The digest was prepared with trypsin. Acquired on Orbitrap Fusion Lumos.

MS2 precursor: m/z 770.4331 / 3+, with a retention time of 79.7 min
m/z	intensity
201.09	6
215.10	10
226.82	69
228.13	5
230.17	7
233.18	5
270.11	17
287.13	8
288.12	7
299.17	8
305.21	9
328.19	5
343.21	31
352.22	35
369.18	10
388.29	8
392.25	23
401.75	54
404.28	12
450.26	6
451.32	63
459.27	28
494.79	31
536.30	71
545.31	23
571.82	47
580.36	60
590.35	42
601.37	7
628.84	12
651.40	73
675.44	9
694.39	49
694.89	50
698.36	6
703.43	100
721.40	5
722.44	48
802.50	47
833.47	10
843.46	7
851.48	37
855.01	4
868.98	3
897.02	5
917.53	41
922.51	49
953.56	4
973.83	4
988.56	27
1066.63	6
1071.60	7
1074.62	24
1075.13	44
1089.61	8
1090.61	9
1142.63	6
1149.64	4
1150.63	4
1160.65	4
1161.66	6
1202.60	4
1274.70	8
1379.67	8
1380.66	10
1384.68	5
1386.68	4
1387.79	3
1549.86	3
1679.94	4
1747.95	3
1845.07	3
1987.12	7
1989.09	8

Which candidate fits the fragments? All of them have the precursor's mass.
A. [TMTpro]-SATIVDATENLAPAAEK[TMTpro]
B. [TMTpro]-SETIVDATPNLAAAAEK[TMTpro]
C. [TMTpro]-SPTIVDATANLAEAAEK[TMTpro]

Candidate C: [TMTpro]-SPTIVDATANLAEAAEK[TMTpro].

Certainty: secure, 99%
Explained peaks: {"703.43": "b(4)", "651.40": "y(3)", "451.32": "y(1)", "580.36": "y(2)", "922.51": "y(6)", "722.44": "y(4)", "802.50": "b(5)", "590.35": "b(3)", "917.53": "b(6)", "851.48": "y(5)", "988.56": "b(7)", "392.25": "b(1)", "270.11": "internal-DAT-H2O", "215.10": "internal-VD", "833.47": "y(5)-H2O", "1090.61": "b(8) M+1", "305.21": "whole tag", "675.44": "a(4)", "1089.61": "b(8)", "299.17": "internal-ANL", "287.13": "internal-TAN", "1274.70": "b(10)", "288.12": "internal-DAT", "1071.60": "b(8)-H2O", "201.09": "internal-AE", "1161.66": "b(9) M+1", "1142.63": "b(9)-H2O", "228.13": "internal-NL", "328.19": "internal-IVD", "1160.65": "b(9)", "1149.64": "y(8)", "1387.79": "b(11)"}